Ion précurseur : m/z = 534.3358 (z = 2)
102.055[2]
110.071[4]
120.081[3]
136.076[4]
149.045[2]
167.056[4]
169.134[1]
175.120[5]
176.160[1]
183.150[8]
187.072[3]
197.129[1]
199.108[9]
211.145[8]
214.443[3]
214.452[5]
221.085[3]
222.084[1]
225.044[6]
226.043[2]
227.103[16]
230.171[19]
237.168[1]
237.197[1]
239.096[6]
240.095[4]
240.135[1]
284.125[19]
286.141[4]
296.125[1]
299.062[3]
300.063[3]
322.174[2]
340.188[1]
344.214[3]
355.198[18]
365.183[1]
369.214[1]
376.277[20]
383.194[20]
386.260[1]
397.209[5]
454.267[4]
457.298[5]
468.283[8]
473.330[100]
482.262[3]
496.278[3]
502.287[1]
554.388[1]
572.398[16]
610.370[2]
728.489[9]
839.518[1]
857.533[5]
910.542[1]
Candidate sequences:
#1 LPEGVVPK[+229.1629] [0.99]
Calculated monoisotopic mass: 1066.6589 Da
Intensity explained: 74%
Backbone bonds with an ion: 6 of 7
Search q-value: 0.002
From protein: Large ribosomal subunit protein mL66 (MRPS18A, Q9NVS2)
Order taken from the database: L1-P2
Annotation:
- 102.055: E immonium
- 169.134: internal VP-CO
- 183.150: a2
- 187.072: internal EG
- 197.129: internal VP
- 199.108: internal PE-CO
- 211.145: b2
- 227.103: internal PE
- 230.171: whole tag
- 284.125: internal PEG
- 286.141: internal EGV
- 322.174: b3-H2O
- 340.188: b3
- 369.214: a4
- 376.277: y1
- 383.194: internal PEGV
- 397.209: b4
- 468.283: a5
- 473.330: y2
- 482.262: internal PEGVV
- 496.278: b5
- 554.388: y3-H2O
- 572.398: y3
- 728.489: y5
- 839.518: y6-H2O
- 857.533: y6

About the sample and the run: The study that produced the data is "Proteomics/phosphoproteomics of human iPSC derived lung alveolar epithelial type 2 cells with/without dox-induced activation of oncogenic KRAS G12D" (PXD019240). In terms of species, the sample is from Homo sapiens. Conditions of this sample: strain: iPSC line with NKX2-1 GFP and SFTPC tdTomato reporters; material: iPSC-derived alveolar epithelial type 2 cells; genotype: doxycycline-inducible KRAS G12D in AAVS1; extract: whole proteome; tmt mix: doxycycline vs vehicle. Proteolytic enzyme: trypsin. Which instrument? Q Exactive HF-X. Peaks come from MaxQuant's processed lists, in which most multiply charged fragments are given as 1+.